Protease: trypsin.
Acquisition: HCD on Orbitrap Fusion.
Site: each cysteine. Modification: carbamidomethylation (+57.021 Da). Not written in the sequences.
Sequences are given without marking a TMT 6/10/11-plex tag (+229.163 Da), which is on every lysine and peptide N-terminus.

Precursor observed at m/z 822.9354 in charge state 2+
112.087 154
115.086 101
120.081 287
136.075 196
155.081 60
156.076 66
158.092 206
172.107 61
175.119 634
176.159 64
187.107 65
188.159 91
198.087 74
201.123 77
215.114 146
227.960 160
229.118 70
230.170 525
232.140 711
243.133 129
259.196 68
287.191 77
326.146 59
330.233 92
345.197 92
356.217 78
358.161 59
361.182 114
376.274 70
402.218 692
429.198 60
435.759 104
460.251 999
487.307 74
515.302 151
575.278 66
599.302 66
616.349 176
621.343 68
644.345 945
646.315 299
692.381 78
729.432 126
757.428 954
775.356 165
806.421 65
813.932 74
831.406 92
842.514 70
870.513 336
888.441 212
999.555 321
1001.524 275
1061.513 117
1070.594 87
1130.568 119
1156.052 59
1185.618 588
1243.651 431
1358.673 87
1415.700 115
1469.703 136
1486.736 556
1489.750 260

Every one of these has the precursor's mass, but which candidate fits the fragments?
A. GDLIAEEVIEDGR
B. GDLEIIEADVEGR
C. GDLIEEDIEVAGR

Answer: B

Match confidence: confident
Peak labels: y1 at 175.119; y2 at 232.140; y3 at 361.182; y4 at 460.251; y5 at 575.278; y6 at 646.315; y7 at 775.356; y8 at 888.441; y9 at 1001.524; y10 at 1130.568; y11 at 1243.651; y12 at 1358.673; b1 at 287.191; b2 at 402.218; b3 at 515.302; b4 at 644.345; b5 at 757.428; b6 at 870.513; b7 at 999.555; b8 at 1070.594; b9 at 1185.618; y1-NH3 at 158.092; y2-NH3 at 215.114; a1 at 259.196; a3 at 487.307; a4 at 616.349; a5 at 729.432; a6 at 842.514; precursor-H2O++ at 813.932; int(DL-CO) at 201.123; int(DL) at 229.118; int(LE) at 243.133; int(LEI) at 356.217; int(DLE) at 358.161; int(IEAD) at 429.198; R-NH3 immonium at 112.087; cleaved tag at 230.170